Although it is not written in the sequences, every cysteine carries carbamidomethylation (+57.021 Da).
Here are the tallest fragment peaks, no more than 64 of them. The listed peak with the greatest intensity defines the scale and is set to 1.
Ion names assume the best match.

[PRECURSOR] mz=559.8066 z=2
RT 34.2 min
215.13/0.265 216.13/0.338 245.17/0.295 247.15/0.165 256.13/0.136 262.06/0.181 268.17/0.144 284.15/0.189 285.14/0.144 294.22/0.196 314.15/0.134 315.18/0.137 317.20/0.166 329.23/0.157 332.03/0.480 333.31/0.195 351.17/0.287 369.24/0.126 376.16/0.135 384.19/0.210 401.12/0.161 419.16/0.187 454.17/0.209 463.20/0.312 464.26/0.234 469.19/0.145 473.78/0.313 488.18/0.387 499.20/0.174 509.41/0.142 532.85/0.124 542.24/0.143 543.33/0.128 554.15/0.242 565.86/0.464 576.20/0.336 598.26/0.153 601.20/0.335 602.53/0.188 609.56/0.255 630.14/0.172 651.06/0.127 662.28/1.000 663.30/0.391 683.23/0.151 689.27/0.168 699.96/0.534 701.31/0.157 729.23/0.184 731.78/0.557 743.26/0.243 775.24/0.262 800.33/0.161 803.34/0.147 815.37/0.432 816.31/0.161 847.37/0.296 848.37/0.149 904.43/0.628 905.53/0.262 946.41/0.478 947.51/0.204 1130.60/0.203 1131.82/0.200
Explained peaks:
| m/z | ion |
|---|---|
| 215.13 | b2 |
| 262.06 | y2 |
| 376.16 | y3 |
| 463.20 | y4 |
| 509.41 | y9²⁺ |
| 576.20 | y5 |
| 689.27 | y6 |
| 743.26 | b7 |
| 803.34 | y7 |
| 904.43 | y8 |
| 905.53 | y8 iso1 |
Possible identities:
#1 TITNILSNDK, 90%
Calculated monoisotopic mass: 1117.5979 Da; Mass error: +0.7 ppm; Explained intensity: 18%; Bond coverage: 8 of 9; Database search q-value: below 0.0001; Protein: Probable HTH-type transcriptional repressor ExuR (exuR, Q9JMQ1); Precursor neutral mass: 1117.599 Da; Residues the ladder does not order: D9-K10

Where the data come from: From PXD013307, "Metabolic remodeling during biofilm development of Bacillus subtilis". Source species: Bacillus subtilis subsp. subtilis NCIB 3610 = ATCC 6051 = DSM 10. Conditions of this sample: strain: NCIB 3610; material: pellicle biofilm cells; time: 32 h. Enzyme used for proteolysis: trypsin. Fragmentation method: HCD. The fragment scans are low resolution (about ±0.5 m/z).